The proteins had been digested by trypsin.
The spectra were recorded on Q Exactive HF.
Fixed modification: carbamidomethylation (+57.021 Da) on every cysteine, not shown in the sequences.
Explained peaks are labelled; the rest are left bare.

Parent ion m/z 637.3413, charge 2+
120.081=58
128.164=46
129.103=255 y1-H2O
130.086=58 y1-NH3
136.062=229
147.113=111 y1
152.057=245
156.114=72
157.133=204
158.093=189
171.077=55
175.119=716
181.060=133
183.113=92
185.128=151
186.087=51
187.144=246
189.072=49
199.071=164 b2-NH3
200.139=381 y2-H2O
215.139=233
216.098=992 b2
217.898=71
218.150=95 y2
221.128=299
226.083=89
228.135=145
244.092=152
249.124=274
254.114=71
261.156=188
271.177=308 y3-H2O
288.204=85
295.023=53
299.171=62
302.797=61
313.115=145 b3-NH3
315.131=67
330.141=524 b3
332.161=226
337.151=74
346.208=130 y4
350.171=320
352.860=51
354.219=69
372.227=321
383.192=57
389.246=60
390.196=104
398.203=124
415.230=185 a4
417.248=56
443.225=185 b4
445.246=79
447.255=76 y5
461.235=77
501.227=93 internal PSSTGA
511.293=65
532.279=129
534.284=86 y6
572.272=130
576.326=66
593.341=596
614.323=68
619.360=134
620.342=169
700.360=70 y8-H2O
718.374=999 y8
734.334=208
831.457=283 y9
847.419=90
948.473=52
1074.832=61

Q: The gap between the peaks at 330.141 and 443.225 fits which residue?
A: A gap of 113.084 fits leucine or isoleucine (L/I), residue mass 113.084.

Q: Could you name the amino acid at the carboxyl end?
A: K, that is, lysine.

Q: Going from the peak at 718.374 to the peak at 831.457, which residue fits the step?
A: The two peaks differ by 113.083; this matches leucine or isoleucine (L/I), residue mass 113.084.

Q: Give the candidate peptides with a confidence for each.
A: SQNIIPSSTGAAK (99%)

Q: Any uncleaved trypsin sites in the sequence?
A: None.

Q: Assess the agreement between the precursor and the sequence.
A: The m/z calculates to 637.3410, so the error is +0.5 ppm.